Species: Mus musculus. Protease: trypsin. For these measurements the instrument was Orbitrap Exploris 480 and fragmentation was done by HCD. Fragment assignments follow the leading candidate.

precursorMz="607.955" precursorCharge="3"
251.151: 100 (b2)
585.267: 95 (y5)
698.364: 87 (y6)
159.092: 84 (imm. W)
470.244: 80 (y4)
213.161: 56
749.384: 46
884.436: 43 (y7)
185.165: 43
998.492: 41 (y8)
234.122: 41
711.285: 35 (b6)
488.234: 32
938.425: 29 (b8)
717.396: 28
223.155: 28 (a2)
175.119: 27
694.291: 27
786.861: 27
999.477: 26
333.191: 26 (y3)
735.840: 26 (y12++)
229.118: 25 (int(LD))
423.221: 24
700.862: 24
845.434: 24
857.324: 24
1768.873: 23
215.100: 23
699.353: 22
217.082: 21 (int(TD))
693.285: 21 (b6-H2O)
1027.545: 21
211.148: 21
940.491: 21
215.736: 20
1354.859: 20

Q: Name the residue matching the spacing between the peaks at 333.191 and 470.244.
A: The observed gap, 137.053, agrees with the residue mass of histidine (H), 137.059.

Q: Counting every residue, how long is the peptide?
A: A total of 15 residues.

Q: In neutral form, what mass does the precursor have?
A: The m/z less the proton mass (1.00728), all multiplied by 3, is 1820.843 Da.

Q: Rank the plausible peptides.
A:
1. LHTDDELNWLDHGRT - 99%

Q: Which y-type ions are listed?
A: y3, y4, y5, y6, y7, y8 and y12.

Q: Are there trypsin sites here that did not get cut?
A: Yes, 1; the enzyme did not cut after R14.

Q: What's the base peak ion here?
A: m/z 251.151 is due to b2, that is, the first 2 residues (LH), charge 1+.

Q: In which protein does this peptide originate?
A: Talin-1 (Tln1, P26039), residues 165 to 179.